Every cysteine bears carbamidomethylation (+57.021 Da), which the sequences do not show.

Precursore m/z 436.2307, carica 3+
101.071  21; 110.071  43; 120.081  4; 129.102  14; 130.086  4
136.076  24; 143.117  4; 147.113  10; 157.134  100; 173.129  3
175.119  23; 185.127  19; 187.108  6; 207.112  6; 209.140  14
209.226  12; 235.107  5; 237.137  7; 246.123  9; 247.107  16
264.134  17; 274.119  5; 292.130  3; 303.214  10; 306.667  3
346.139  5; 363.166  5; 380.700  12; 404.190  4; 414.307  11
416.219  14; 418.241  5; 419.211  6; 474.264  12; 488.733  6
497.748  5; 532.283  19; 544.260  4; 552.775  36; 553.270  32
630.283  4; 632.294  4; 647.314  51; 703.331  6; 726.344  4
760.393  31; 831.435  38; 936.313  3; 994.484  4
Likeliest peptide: AIQYAIDNDRK
Posterior probability: 0.99
Explained intensity: 70% | Cleavages seen: 9 of 10 | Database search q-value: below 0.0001
Peak identities:
- y1, 147.113
- y2, 303.214
- y3, 418.241
- y4, 532.283
- y5, 647.314
- y6, 760.393
- y6^2, 380.700
- y7, 831.435
- y7^2, 416.219
- y8, 994.484
- y8^2, 497.748
- b2, 185.127
- y1-18, 129.102
- y1-17, 130.086
- y5-17, 630.283
- y9-18^2, 552.775
- y9-17^2, 553.270
- a2, 157.134
- int YA-28, 207.112
- int YA, 235.107
- int QY-28, 264.134
- int QY, 292.130
- int QYA, 363.166
- Q immonium, 101.071
- Y immonium, 136.076

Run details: Material from Burkholderia sp. H5.7(2011) was analysed. Sample details: strain: SRS-46; genome: SAMN08567954; material: cells; treatment: untreated (no uranium); dose: 0 µM uranium; time: 1 day; medium: 4 M medium with 0.04% yeast extract. The peptides come from proteins digested with trypsin. The experiment used Q Exactive as its mass spectrometer.